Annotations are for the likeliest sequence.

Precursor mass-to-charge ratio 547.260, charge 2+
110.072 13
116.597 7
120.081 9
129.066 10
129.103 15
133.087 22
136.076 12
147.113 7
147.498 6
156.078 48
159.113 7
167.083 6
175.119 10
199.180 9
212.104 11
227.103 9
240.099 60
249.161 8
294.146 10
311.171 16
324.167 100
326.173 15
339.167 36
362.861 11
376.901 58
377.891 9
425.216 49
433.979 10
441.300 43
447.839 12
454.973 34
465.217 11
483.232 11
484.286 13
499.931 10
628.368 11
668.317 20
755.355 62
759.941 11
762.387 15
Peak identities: 110.072 immonium H, 156.078 y(1), 212.104 a(2), 240.099 b(2), 311.171 a(3), 324.167 y(3), 339.167 b(3), 425.216 y(4), 483.232 y(9)-NH3^2, 668.317 y(6), 755.355 y(7)
Peptide candidates:
1. [-17.0265]-QQVSGWTPAH - 99%
Elemental formula: C49H68N14O15
Share of listed intensity explained: 51%
Backbone bonds with an ion: 6 of 9
Residues whose order the peaks leave open: Q1-Q2, G5-W6, P8-A9

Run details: Sample source (organism): Homo sapiens. Fragmentation | HCD.